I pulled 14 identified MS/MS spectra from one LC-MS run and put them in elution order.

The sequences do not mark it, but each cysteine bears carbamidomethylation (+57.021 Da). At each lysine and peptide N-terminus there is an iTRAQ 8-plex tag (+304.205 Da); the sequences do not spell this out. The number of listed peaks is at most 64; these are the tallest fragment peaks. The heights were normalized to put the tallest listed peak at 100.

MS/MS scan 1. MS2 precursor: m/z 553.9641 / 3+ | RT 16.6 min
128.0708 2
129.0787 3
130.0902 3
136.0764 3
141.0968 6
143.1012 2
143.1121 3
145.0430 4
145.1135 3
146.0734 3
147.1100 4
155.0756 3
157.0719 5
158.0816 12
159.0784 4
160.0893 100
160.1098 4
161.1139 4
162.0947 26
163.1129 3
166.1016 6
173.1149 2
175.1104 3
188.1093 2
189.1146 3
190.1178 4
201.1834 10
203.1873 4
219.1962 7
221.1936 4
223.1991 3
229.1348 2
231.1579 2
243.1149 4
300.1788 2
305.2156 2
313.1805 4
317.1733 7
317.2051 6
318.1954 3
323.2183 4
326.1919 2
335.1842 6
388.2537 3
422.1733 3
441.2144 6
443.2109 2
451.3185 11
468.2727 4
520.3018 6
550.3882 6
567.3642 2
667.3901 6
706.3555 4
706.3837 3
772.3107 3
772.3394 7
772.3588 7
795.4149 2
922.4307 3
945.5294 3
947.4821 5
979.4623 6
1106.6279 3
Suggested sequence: TNADTDGMVK (confidence 0.90)
Mass error: -3.3 ppm
Protein's organism: Mus musculus
Ions assigned: 451.3185 (y1); 550.3882 (y2); 520.3018 (b2); 706.3555 (b4); 922.4307 (b6); 979.4623 (b7)

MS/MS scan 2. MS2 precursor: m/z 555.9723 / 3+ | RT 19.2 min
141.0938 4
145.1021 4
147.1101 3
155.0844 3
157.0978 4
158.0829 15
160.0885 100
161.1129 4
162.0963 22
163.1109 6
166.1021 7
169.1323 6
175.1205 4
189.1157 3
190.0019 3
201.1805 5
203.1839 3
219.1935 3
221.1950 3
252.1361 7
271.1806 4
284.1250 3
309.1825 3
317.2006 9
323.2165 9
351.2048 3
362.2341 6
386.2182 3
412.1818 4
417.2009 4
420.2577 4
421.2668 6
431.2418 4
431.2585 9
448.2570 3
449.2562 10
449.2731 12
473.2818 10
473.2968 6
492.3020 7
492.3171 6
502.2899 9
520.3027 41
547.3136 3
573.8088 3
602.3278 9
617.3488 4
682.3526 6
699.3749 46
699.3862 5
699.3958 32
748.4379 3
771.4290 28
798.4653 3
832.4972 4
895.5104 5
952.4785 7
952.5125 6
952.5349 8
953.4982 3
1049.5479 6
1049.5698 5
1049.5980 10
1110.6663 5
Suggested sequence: GSAPPGPVPEGQIR (confidence 0.90)
Mass error: -12.1 ppm
Protein's organism: Mus musculus
Ions assigned: 175.1205 (y1); 473.2818 (y4); 602.3278 (y5); 699.3749 (y6); 895.5104 (y8); 448.2570 (y8(2+)); 952.5125 (y9); 1049.5698 (y10); 573.8088 (y11(2+)); 362.2341 (b1); 449.2731 (b2); 520.3027 (b3); 617.3488 (b4); 771.4290 (b6); 271.1806 (y2-NH3); 682.3526 (y6-NH3); 431.2585 (b2-H2O); 502.2899 (b3-H2O); 421.2668 (a2); 492.3020 (a3); 252.1361 (internal-PPG); 284.1250 (internal-PEG); 351.2048 (internal-PGPV); 412.1818 (internal-PEGQ)

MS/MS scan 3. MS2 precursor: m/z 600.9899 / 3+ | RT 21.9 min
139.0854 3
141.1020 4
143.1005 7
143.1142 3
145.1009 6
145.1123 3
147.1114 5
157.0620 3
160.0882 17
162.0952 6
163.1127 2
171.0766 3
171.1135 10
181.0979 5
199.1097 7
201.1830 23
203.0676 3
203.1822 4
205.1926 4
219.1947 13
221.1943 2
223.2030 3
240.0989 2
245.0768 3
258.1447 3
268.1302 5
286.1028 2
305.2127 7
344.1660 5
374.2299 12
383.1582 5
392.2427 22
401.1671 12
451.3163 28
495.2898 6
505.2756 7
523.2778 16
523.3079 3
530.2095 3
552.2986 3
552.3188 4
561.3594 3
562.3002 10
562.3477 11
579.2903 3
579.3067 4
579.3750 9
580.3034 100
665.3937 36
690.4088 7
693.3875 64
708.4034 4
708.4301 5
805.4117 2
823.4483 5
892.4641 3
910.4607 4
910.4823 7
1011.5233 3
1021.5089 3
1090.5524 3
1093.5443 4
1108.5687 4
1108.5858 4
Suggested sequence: SMGLPTSDEQK (confidence 0.99)
Mass error: -3.9 ppm
Protein's organism: Mus musculus
Ions assigned: 451.3163 (y1); 579.3750 (y2); 823.4483 (y4); 910.4823 (y5); 1011.5233 (y6); 1108.5858 (y7); 392.2427 (b1); 523.2778 (b2); 580.3034 (b3); 693.3875 (b4); 1093.5443 (b8); 562.3477 (y2-NH3); 690.4088 (y3-H2O); 892.4641 (y5-H2O); 1090.5524 (y7-H2O); 505.2756 (b2-H2O); 562.3002 (b3-H2O); 495.2898 (a2); 665.3937 (a4); 171.1135 (internal-GL); 203.0676 (internal-SD); 245.0768 (internal-DE); 401.1671 (internal-PTSD); 530.2095 (internal-PTSDE); 305.2127 (cleaved tag)

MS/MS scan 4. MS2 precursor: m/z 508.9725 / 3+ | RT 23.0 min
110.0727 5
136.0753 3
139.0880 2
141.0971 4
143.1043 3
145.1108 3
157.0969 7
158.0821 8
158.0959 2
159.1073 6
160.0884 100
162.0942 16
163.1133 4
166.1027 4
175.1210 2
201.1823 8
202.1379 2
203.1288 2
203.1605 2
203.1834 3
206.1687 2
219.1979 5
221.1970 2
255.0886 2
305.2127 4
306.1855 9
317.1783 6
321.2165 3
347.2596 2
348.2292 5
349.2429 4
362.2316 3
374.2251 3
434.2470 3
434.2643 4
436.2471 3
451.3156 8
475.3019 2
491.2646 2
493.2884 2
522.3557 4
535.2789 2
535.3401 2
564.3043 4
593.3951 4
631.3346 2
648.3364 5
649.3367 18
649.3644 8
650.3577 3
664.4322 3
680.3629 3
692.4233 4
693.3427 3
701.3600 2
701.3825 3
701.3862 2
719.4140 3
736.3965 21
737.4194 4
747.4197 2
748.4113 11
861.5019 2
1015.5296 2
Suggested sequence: ETNVLAAAK (confidence 0.90)
Mass error: -11.5 ppm
Protein's organism: Mus musculus
Ions assigned: 451.3156 (y1); 522.3557 (y2); 593.3951 (y3); 664.4322 (y4); 434.2470 (b1); 649.3367 (b3); 748.4113 (b4); 861.5019 (b5); 631.3346 (b3-H2O); 305.2127 (cleaved tag)

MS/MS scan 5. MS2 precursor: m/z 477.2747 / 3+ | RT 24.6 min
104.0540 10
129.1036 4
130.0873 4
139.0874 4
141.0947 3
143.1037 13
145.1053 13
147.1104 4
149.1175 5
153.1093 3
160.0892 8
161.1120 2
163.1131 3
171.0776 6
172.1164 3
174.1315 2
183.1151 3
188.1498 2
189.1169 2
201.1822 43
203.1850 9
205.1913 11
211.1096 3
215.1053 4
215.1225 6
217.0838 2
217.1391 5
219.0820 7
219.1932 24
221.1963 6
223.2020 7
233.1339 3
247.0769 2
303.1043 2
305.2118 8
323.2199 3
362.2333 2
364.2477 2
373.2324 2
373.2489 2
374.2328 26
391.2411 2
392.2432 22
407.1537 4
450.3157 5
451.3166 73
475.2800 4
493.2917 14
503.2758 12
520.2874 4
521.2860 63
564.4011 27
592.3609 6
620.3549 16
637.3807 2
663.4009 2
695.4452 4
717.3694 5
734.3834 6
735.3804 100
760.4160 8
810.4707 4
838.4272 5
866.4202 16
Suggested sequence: SEVDMLK (confidence 0.99)
Mass error: -5.9 ppm
Protein's organism: Mus musculus
Ions assigned: 451.3166 (y1); 564.4011 (y2); 695.4452 (y3); 810.4707 (y4); 392.2432 (b1); 521.2860 (b2); 620.3549 (b3); 735.3804 (b4); 866.4202 (b5); 503.2758 (b2-H2O); 717.3694 (b4-H2O); 364.2477 (a1); 493.2917 (a2); 592.3609 (a3); 838.4272 (a5); 104.0540 (imm M); 305.2118 (cleaved tag)

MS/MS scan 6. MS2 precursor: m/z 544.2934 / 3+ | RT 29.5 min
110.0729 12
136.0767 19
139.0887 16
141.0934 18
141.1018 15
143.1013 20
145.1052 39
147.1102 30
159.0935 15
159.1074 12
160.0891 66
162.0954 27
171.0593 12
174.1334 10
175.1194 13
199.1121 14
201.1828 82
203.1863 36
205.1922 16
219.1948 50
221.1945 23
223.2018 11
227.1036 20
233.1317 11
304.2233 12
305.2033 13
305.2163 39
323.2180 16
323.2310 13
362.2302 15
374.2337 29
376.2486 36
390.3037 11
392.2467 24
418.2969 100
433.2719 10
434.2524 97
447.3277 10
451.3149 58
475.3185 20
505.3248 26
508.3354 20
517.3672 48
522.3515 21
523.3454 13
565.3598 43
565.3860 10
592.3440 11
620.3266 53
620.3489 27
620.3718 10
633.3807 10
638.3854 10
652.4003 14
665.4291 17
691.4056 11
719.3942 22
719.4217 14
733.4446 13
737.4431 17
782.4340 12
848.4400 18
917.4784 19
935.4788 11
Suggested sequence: EWVESMGGK (confidence 0.99)
Mass error: -3.8 ppm
Protein's organism: Mus musculus
Ions assigned: 451.3149 (y1); 508.3354 (y2); 565.3598 (y3); 434.2524 (b1); 620.3266 (b2); 719.3942 (b3); 848.4400 (b4); 935.4788 (b5); 917.4784 (b5-H2O); 592.3440 (a2); 691.4056 (a3); 159.0935 (imm W)

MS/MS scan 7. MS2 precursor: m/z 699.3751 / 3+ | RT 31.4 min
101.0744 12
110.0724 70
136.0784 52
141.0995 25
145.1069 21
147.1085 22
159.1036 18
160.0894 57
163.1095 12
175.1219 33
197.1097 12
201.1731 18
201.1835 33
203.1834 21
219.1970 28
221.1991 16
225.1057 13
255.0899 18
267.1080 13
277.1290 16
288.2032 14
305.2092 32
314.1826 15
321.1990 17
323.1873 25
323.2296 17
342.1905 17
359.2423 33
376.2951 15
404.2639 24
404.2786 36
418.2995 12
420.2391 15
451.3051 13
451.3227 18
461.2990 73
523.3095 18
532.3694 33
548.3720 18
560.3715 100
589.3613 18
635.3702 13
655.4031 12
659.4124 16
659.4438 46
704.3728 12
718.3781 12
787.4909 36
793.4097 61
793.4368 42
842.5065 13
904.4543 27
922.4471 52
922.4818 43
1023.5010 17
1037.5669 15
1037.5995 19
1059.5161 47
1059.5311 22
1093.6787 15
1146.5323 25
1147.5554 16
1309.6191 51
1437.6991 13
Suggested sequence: VGVVQYSHEGTFEAIR (confidence 0.99)
Mass error: +1.4 ppm
Protein's organism: Mus musculus
Ions assigned: 175.1219 (y1); 288.2032 (y2); 359.2423 (y3); 793.4097 (y7); 922.4471 (y8); 1059.5161 (y9); 1146.5323 (y10); 1309.6191 (y11); 1437.6991 (y12); 404.2786 (b1); 461.2990 (b2); 560.3715 (b3); 659.4438 (b4); 787.4909 (b5); 1037.5995 (b7); 718.3781 (y6-H2O); 904.4543 (y8-H2O); 532.3694 (a3); 267.1080 (internal-HE); 110.0724 (imm H); 136.0784 (imm Y)

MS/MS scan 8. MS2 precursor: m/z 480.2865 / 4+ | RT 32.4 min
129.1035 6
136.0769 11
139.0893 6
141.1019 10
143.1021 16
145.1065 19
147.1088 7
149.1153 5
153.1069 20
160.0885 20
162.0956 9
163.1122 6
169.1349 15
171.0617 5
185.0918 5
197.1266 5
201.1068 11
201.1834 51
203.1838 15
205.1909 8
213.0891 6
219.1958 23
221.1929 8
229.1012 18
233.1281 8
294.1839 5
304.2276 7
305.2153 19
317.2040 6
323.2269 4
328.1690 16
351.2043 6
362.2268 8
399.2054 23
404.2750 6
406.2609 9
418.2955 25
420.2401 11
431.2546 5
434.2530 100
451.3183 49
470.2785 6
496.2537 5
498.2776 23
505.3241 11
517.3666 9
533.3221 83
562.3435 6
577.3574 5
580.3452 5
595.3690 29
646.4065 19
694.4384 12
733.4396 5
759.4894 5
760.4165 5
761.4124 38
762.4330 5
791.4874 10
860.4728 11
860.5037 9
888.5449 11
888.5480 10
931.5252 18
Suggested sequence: EVPMVAVPPVGSK (confidence 0.99)
Mass error: -2.6 ppm
Protein's organism: Mus musculus
Ions assigned: 451.3183 (y1); 595.3690 (y3); 694.4384 (y4); 791.4874 (y5); 888.5449 (y6); 434.2530 (b1); 533.3221 (b2); 761.4124 (b4); 860.4728 (b5); 931.5252 (b6); 577.3574 (y3-H2O); 406.2609 (a1); 505.3241 (a2); 169.1349 (internal-VP-CO); 197.1266 (internal-VP); 201.1068 (internal-PM-CO); 229.1012 (internal-PM); 328.1690 (internal-VPM); 351.2043 (internal-PPVG); 399.2054 (internal-PMVA)

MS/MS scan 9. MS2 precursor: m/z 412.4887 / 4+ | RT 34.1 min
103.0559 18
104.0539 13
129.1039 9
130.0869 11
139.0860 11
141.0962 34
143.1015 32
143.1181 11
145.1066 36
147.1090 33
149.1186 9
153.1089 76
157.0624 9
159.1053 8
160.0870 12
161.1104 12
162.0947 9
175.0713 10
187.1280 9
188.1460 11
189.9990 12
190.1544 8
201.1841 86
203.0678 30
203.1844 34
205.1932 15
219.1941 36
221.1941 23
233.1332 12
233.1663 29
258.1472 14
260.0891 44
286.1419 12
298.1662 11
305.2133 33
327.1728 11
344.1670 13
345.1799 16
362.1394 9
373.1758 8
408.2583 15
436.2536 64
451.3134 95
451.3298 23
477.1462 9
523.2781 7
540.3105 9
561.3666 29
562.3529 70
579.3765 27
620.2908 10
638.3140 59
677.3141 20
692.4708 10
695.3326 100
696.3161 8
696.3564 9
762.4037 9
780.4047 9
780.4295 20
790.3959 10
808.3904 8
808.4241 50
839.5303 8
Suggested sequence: MSDGLFLQK (confidence 0.99)
Mass error: -4.0 ppm
Protein's organism: Mus musculus
Ions assigned: 451.3134 (y1); 579.3765 (y2); 692.4708 (y3); 839.5303 (y4); 436.2536 (b1); 523.2781 (b2); 638.3140 (b3); 695.3326 (b4); 808.4241 (b5); 561.3666 (y2-H2O); 562.3529 (y2-NH3); 677.3141 (b4-H2O); 790.3959 (b5-H2O); 408.2583 (a1); 260.0891 (internal-SDG); 286.1419 (internal-DGL); 104.0539 (imm M); 305.2133 (cleaved tag)

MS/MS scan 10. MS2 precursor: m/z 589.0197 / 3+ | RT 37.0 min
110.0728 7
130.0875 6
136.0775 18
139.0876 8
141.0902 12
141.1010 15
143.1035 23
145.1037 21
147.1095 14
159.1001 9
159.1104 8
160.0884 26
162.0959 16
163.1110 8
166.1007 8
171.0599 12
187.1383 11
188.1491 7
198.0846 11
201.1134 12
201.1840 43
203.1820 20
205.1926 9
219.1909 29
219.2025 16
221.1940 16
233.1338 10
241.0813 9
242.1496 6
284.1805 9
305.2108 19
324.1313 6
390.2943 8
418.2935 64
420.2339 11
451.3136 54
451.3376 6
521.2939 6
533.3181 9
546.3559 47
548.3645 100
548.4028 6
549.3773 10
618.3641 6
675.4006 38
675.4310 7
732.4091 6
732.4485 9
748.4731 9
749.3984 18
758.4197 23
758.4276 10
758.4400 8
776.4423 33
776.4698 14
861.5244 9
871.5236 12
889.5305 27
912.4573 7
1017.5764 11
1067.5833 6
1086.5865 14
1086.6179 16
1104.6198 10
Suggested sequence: LQETLQSLPK (confidence 0.90)
Mass error: -13.2 ppm
Protein's organism: Mus musculus
Ions assigned: 451.3136 (y1); 548.3645 (y2); 748.4731 (y4); 418.2935 (b1); 546.3559 (b2); 675.4006 (b3); 776.4423 (b4); 889.5305 (b5); 1017.5764 (b6); 1104.6198 (b7); 758.4400 (b4-H2O); 871.5236 (b5-H2O); 1086.6179 (b7-H2O); 390.2943 (a1); 861.5244 (a5); 242.1496 (internal-LQ); 305.2108 (cleaved tag)

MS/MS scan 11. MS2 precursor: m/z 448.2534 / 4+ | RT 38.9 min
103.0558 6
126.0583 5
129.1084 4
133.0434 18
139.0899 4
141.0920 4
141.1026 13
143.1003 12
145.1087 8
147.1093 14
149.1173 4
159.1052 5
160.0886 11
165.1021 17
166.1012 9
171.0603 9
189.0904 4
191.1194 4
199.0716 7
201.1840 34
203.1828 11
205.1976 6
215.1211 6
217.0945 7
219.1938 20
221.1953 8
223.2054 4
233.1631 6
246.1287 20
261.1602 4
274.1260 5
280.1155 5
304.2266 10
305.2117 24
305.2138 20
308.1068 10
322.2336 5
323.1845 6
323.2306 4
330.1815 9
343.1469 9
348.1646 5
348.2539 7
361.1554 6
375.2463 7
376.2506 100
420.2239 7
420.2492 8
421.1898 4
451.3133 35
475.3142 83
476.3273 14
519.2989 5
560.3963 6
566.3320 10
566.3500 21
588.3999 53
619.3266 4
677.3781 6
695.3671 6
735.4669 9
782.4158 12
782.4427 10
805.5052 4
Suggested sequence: AVLFCLSEDK (confidence 0.99)
Mass error: -3.4 ppm
Protein's organism: Mus musculus
Ions assigned: 451.3133 (y1); 566.3500 (y2); 782.4158 (y4); 376.2506 (b1); 475.3142 (b2); 588.3999 (b3); 735.4669 (b4); 677.3781 (y3-H2O); 348.2539 (a1); 560.3963 (a3); 233.1631 (internal-LF-CO); 261.1602 (internal-LF); 308.1068 (internal-FC); 421.1898 (internal-LFC); 133.0434 (imm C(cam)); 305.2117 (cleaved tag)

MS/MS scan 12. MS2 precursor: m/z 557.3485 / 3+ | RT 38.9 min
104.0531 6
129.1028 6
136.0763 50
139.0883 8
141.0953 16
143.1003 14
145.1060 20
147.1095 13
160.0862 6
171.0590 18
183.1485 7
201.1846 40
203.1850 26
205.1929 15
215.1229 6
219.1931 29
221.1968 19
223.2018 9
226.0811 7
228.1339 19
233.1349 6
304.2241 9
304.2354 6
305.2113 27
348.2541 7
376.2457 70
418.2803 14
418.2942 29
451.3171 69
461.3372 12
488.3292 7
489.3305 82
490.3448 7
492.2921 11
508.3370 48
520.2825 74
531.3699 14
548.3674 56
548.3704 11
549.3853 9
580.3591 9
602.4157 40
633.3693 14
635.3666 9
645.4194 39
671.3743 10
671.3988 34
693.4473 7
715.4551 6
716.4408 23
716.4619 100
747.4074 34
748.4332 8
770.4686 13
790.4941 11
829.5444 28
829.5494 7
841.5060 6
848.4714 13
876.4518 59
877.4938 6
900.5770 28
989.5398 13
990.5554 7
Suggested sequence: AIINLAVYGK (confidence 0.99)
Mass error: -9.0 ppm
Protein's organism: Mus musculus
Ions assigned: 451.3171 (y1); 508.3370 (y2); 671.3988 (y3); 770.4686 (y4); 841.5060 (y5); 376.2457 (b1); 489.3305 (b2); 602.4157 (b3); 716.4619 (b4); 829.5444 (b5); 900.5770 (b6); 348.2541 (a1); 461.3372 (a2); 228.1339 (internal-IN); 136.0763 (imm Y); 305.2113 (cleaved tag)

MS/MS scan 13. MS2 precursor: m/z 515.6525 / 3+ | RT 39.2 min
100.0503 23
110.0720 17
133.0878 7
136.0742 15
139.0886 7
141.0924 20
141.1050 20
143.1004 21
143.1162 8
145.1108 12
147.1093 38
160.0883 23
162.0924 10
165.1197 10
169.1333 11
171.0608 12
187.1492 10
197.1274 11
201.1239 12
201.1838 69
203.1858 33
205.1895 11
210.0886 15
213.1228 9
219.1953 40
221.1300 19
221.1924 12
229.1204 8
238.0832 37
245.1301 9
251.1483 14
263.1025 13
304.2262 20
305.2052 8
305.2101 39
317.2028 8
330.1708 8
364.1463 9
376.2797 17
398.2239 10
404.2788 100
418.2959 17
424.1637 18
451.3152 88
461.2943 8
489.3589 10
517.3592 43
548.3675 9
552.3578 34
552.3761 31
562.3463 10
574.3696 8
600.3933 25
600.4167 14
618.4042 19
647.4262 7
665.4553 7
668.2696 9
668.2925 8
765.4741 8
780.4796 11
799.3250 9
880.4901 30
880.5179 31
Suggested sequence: VLTFDLTK (confidence 0.99)
Mass error: -5.1 ppm
Protein's organism: Mus musculus
Ions assigned: 451.3152 (y1); 552.3578 (y2); 665.4553 (y3); 780.4796 (y4); 404.2788 (b1); 517.3592 (b2); 618.4042 (b3); 765.4741 (b4); 880.5179 (b5); 647.4262 (y3-H2O); 562.3463 (y7-H2O(2+)); 600.3933 (b3-H2O); 376.2797 (a1); 489.3589 (a2); 364.1463 (internal-TFD); 305.2101 (cleaved tag)

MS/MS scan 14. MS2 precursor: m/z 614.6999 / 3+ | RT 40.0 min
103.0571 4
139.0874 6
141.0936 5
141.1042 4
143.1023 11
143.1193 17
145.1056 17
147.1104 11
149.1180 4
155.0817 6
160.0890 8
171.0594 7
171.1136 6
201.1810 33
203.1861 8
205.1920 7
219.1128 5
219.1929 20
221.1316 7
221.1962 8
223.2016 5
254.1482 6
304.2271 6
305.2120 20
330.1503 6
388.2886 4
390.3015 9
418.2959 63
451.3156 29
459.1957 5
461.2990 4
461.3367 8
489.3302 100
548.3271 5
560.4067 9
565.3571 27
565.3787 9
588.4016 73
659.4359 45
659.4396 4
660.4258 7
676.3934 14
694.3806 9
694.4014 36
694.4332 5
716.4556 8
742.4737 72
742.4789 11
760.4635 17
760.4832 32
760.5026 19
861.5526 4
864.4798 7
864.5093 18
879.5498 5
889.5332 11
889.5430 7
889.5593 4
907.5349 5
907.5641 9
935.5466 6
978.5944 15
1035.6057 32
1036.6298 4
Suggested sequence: LAVATFAGIENK (confidence 0.99)
Mass error: -5.1 ppm
Protein's organism: Mus musculus
Ions assigned: 451.3156 (y1); 565.3571 (y2); 694.4014 (y3); 864.5093 (y5); 935.5466 (y6); 418.2959 (b1); 489.3302 (b2); 588.4016 (b3); 659.4396 (b4); 760.4832 (b5); 907.5641 (b6); 978.5944 (b7); 1035.6057 (b8); 548.3271 (y2-NH3); 676.3934 (y3-H2O); 742.4789 (b5-H2O); 889.5430 (b6-H2O); 390.3015 (a1); 461.3367 (a2); 560.4067 (a3); 143.1193 (internal-AV-CO); 171.1136 (internal-AV); 219.1128 (internal-FA); 305.2120 (cleaved tag)

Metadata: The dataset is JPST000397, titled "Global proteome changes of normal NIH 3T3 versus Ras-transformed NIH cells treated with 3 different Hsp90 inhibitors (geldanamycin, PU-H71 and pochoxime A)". organism=Mus musculus. Sample conditions: material: cultured fibroblast cells; time: 24 h treatment; medium: DMEM with 10% fetal bovine serum; mixed in run: normal NIH-3T3 and Ras-transformed NIH-3T3 cells treated with vehicle (DMSO), geldanamycin, PU-H71 or pochoxime A. Digestion was done with trypsin. Spectra were acquired on TripleTOF 5600.